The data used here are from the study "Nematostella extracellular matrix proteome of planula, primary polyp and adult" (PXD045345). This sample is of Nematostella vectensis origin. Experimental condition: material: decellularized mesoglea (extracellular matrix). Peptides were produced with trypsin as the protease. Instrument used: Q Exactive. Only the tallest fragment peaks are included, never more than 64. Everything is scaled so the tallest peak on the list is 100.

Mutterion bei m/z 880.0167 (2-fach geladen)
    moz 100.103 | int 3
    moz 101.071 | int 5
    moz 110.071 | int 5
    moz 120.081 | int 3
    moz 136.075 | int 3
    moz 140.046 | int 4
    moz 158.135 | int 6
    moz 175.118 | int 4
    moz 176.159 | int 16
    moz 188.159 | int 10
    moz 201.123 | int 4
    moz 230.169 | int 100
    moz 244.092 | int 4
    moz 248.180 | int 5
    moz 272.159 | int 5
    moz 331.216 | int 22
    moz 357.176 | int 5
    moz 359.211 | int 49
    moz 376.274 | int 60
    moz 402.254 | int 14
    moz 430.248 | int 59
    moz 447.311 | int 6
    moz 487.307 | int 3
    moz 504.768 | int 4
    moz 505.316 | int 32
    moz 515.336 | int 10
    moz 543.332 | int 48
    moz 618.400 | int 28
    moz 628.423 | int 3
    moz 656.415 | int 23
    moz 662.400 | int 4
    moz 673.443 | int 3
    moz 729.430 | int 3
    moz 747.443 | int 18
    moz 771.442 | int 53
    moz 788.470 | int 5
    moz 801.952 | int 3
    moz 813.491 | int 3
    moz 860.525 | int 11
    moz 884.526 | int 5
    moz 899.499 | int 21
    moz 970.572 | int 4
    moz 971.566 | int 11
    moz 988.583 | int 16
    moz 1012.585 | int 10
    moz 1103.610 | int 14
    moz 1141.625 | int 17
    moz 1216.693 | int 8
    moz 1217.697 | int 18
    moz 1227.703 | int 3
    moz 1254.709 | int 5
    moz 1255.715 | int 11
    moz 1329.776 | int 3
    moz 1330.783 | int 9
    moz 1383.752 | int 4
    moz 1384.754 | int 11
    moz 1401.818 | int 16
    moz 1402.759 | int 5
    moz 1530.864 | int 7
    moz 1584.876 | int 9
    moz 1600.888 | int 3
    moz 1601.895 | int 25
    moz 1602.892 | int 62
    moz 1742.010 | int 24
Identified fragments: 376.27 -> y1 +K[TMT6plex] | 505.32 -> y2 +E | 618.40 -> y3 +I | 747.44 -> y4 +E | 860.53 -> y5 +L | 988.58 -> y6 +Q | 1103.61 -> y7 +D | 1216.69 -> y8 +L | 1329.78 -> y9 +L | 359.21 -> b1 +[TMT6plex]-E | 430.25 -> b2 +A | 543.33 -> b3 +L | 656.42 -> b4 +L | 771.44 -> b5 +D | 899.50 -> b6 +Q | 1012.59 -> b7 +L | 1141.63 -> b8 +E | 1254.71 -> b9 +I | 1383.75 -> b10 +E | 487.31 -> y2-H2O | 729.43 -> y4-H2O | 970.57 -> y6-H2O | 971.57 -> y6-NH3 | 331.22 -> a1 | 402.25 -> a2 | 515.34 -> a3 | 628.42 -> a4 | 244.09 -> internal-DQ | 357.18 -> internal-LDQ | 101.07 -> imm(Q) | 230.17 -> intact tag
Ranking:
  [TMT6plex]-EALLDQLEIEK[TMT6plex] - 99%
Modifications: a TMT 6/10/11-plex tag on the N-terminus and a TMT 6/10/11-plex tag on K11 | Mass error: +0.4 ppm | Backbone bonds with an ion: 10 of 10 | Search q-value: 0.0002 | From protein: E3 ubiquitin-protein ligase LRSAM1 (NEMVEDRAFT_v1g241634, A7RYU6) | Observed mass: 1758.019 Da